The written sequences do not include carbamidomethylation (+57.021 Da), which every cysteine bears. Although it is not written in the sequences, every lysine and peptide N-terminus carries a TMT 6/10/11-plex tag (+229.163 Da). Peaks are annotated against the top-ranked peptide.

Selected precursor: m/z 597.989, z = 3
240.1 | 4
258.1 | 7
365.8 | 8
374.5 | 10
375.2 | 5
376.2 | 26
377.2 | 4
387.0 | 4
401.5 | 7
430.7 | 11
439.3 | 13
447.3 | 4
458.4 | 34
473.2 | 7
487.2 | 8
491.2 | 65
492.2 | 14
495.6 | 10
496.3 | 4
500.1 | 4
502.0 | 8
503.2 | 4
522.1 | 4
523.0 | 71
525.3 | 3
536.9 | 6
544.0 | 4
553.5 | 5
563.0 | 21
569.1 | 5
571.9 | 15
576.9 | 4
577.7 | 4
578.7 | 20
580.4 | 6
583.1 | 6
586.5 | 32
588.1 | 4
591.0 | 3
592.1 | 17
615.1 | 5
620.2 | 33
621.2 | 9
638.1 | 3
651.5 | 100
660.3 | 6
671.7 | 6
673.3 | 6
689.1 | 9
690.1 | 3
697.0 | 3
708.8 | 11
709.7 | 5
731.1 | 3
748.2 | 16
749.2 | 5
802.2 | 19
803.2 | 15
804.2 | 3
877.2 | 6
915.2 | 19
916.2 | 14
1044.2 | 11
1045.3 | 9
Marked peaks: 376.2 y1, 491.2 y2, 620.2 y3, 748.2 y4, 374.5 y4 2+, 877.2 y5, 439.3 y5 2+, 495.6 y6 2+, 503.2 b3, 689.1 b4, 802.2 b5, 401.5 b5 2+, 915.2 b6, 458.4 b6 2+, 1044.2 b7, 523.0 b7 2+, 586.5 b8 2+, 651.5 b9 2+, 708.8 b10 2+, 592.1 precursor-H2O 3+, 377.2 y1 M+1, 492.2 y2 M+1, 621.2 y3 M+1, 690.1 b4 M+1, 749.2 y4 M+1, 916.2 b6 M+1, 1045.3 b7 M+1
Top candidate: DSAWILEQEDK
Confidence in the match: 0.99
Share of listed intensity explained: 70%; Bonds covered: 8 of 10; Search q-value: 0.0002; From protein: Poly(A) RNA polymerase, mitochondrial (Mtpap, Q9D0D3); Taxon: Mus musculus; Stretches of unproven order: D1-A3

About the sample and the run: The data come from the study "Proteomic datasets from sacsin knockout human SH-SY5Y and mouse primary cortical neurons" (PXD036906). The sample under study is from Mus musculus. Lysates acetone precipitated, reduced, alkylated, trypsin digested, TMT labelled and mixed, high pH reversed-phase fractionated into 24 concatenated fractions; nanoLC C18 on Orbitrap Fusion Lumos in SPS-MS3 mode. Protease used: trypsin. For these spectra the fragmentation method was CID. Fragment masses are of low resolution, good to about 0.5 m/z.